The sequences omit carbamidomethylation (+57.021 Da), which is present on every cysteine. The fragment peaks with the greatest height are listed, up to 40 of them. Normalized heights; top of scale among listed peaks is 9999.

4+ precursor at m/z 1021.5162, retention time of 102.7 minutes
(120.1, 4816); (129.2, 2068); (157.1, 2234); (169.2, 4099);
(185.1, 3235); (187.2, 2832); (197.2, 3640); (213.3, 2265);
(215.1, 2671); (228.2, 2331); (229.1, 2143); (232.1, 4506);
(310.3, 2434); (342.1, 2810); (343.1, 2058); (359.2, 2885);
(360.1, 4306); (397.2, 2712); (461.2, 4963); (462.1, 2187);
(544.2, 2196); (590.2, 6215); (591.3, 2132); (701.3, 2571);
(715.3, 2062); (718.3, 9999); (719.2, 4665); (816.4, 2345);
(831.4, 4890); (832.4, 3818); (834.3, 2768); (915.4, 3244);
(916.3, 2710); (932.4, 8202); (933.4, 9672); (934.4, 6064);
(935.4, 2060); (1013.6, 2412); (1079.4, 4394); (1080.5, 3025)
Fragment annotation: 232.1 (y2+ +GR) | 360.1 (y3+ +Q) | 461.2 (y4+ +T) | 590.2 (y5+ +E) | 718.3 (y6+ +Q) | 831.4 (y7+ +I) | 932.4 (y8+ +T) | 1079.4 (y9+ +F) | 185.1 (b2+ +LA) | 834.3 (b8+) | 933.4 (b9+ +V) | 215.1 (y2-NH3+) | 342.1 (y3-H2O+) | 701.3 (y6-NH3+) | 397.2 (b4-H2O+) | 544.2 (b5-H2O+) | 157.1 (a2+ or y1-H2O+) | 915.4 (b9-H2O+ or y8-NH3+) | 120.1 (F immonium) | 591.3 (y5+ 13C) | 719.2 (y6+ 13C) | 934.4 (b9+ 13C) | 1080.5 (y9+ 13C)
Call: LATEFSGQVPVLNAGDGSNQHPTQTLLDLFTIQETQGR
Certainty: probable, 90%
Modified residues: none | Elemental formula: C177H280N50O61 | Calculated monoisotopic mass: 4082.0345 Da | Precursor mass error: +0.3 ppm | Intensity explained: 70% | Cleavages seen: 11 of 37 | Precursor neutral mass: 4082.036 Da | Stretches of unproven order: L1-A2, T3-Q8, P10-L29, G37-R38

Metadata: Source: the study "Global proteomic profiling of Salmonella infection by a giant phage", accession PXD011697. Species of origin: Salmonella phage SPN3US. Sample conditions: material: cells; medium: M9CA medium with glucose. The proteins had been digested by trypsin. Mass spectrometer used: Orbitrap Fusion Lumos. The fragment scans are low resolution (about ±0.5 m/z).